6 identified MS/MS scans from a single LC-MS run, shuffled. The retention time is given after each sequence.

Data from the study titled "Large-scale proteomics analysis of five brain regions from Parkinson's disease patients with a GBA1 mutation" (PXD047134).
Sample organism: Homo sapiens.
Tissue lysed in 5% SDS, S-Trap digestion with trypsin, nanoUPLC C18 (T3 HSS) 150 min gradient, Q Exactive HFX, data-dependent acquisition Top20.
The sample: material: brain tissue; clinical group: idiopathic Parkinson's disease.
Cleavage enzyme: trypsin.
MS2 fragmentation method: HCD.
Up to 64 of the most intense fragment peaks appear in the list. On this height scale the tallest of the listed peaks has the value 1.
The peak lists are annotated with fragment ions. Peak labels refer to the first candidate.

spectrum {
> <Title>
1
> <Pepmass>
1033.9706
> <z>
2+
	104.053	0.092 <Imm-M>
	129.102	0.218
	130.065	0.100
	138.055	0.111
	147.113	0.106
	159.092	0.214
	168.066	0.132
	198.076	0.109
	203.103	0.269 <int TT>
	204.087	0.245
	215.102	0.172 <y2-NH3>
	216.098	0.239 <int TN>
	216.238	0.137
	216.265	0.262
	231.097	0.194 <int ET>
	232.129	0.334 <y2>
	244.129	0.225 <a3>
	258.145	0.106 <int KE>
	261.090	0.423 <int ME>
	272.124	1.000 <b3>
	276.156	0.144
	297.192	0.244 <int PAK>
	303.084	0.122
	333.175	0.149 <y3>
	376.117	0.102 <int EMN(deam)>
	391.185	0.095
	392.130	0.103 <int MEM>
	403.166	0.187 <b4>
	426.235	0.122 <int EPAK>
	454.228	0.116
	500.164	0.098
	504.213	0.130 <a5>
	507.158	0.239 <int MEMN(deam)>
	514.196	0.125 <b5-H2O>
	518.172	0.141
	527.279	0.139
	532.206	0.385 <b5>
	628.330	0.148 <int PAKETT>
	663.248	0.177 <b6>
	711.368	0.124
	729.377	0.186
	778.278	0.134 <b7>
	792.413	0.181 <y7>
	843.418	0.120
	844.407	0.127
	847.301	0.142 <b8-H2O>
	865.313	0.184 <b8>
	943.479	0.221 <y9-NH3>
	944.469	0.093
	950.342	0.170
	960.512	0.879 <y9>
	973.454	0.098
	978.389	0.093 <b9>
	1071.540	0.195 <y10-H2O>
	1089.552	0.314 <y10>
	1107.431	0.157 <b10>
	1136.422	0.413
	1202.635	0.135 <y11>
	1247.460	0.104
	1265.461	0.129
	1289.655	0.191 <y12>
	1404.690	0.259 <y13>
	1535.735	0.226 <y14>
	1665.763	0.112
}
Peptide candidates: {"DGVMEMN(deam)SIEPAKETTTNV": "almost certain"}
RT: 111.7 min

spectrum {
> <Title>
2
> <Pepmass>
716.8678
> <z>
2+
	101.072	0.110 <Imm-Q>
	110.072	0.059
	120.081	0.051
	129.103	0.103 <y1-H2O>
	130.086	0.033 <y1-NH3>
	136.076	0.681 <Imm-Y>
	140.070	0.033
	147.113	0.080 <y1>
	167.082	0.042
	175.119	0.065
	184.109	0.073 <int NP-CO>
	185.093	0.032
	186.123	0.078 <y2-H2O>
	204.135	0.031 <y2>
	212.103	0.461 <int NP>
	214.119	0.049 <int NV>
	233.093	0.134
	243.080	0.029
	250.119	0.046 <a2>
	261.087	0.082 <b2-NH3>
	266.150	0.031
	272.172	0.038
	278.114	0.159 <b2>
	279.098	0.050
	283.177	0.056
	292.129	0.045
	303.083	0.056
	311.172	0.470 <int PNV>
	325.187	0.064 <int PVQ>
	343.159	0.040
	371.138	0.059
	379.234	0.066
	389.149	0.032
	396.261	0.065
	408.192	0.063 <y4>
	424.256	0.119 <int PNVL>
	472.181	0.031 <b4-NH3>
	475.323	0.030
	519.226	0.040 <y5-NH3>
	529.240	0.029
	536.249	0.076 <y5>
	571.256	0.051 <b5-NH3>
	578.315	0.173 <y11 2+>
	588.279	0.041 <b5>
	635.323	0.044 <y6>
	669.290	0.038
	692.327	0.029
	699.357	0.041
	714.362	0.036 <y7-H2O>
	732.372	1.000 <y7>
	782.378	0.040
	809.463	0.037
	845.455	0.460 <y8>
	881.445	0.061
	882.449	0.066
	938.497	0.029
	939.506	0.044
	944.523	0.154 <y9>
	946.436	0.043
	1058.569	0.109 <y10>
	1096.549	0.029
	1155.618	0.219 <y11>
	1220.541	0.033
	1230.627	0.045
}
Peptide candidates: {"YNPNVLPVQCTGK": "almost certain"}
RT: 92.4 min

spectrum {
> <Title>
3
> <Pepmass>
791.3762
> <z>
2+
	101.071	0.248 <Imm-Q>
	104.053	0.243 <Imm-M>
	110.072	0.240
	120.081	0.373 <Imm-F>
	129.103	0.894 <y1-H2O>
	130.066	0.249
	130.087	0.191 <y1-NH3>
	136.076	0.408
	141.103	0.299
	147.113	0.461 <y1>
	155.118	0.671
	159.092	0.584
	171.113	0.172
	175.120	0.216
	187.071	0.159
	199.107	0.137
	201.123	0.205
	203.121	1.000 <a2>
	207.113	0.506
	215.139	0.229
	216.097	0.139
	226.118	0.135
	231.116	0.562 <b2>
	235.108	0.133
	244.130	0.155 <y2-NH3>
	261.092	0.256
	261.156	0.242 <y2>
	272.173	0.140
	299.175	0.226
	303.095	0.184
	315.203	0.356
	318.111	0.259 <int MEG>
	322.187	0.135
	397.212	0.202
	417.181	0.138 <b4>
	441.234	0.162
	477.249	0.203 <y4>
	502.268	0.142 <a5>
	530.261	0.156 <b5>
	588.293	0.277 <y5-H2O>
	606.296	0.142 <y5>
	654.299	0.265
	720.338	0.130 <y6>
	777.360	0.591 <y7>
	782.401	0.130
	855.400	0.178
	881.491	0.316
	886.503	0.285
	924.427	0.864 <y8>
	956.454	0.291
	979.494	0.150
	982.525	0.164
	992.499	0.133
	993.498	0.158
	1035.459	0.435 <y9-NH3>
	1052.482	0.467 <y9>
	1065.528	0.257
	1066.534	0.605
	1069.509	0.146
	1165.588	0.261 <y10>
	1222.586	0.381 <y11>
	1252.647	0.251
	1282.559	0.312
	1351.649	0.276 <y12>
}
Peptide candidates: {"VMEGLQFGNECLNK": "almost certain"}
RT: 116.1 min

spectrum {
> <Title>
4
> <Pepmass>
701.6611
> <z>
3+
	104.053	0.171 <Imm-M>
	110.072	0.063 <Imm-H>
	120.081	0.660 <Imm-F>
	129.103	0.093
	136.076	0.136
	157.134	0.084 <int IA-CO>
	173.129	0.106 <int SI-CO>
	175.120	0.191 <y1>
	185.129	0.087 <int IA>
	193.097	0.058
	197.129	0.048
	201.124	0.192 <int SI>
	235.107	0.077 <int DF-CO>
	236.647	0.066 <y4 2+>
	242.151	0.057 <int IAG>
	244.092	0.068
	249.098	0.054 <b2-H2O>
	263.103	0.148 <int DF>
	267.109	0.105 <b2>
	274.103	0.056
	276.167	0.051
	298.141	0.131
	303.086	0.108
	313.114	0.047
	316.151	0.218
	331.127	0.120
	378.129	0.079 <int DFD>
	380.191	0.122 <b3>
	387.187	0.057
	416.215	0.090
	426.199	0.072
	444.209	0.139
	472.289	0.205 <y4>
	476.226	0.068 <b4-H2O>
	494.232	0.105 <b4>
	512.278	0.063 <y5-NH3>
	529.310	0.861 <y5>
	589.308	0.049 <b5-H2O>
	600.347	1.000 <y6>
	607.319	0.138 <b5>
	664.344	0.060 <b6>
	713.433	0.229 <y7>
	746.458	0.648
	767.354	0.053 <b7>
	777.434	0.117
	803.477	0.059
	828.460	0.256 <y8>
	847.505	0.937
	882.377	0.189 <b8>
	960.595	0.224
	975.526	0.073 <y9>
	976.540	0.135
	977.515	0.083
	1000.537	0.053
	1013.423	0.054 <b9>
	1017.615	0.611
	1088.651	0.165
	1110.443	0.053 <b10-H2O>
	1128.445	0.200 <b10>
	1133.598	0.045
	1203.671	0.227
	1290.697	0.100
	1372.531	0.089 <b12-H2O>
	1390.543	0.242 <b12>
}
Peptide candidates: {"EHINLGCDMDFDIAGPSIR": "almost certain"}
RT: 147.2 min

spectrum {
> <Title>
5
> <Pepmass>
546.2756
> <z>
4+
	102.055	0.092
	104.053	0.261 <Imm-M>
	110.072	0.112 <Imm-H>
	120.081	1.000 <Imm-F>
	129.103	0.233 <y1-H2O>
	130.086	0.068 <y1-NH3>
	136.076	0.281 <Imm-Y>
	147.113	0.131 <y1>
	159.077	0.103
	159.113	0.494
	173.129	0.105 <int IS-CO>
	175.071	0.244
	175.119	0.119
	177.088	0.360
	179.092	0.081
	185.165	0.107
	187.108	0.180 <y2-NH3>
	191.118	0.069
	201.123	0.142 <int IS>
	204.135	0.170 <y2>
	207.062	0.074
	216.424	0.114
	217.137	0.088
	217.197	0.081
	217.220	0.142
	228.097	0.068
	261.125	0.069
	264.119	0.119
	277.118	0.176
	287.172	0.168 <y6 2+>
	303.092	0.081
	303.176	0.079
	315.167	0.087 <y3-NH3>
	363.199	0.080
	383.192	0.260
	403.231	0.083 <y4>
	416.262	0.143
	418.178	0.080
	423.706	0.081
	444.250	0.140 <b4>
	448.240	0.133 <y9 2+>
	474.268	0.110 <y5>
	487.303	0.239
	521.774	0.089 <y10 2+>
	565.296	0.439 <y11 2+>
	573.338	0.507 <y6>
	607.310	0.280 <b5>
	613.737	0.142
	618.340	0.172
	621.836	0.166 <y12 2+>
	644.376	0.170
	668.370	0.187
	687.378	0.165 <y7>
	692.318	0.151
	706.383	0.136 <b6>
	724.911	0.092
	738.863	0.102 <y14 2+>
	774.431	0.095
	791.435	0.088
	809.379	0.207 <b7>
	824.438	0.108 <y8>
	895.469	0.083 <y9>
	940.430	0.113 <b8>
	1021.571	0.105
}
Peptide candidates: {"KSDIYVCMISFAHNVAAQGK": "almost certain"}
RT: 151.7 min

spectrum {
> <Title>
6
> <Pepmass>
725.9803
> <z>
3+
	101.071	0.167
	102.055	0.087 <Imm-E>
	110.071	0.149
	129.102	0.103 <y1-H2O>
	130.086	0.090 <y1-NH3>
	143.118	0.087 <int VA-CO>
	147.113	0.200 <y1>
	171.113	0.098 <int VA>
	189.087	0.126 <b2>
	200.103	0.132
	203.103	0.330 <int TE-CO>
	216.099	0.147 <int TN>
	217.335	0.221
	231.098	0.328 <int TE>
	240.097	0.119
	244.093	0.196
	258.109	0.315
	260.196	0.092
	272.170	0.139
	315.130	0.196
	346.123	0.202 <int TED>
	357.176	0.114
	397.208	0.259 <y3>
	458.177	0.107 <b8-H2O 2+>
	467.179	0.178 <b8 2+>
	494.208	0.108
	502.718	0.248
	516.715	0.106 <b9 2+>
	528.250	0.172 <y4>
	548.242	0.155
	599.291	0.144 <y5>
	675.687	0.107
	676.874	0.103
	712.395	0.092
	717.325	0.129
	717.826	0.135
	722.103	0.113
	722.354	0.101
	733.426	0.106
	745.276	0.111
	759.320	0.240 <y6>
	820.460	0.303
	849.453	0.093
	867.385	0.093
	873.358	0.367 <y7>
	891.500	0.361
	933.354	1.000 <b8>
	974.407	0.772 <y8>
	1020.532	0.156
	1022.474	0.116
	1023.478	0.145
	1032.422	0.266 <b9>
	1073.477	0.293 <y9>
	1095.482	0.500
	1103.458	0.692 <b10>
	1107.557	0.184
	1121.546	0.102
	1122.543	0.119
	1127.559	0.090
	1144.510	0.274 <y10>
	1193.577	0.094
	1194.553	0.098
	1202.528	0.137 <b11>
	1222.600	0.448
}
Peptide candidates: {"STEDRDNDVAVTNC(cam)AMSYK": "almost certain"}
RT: 65.4 min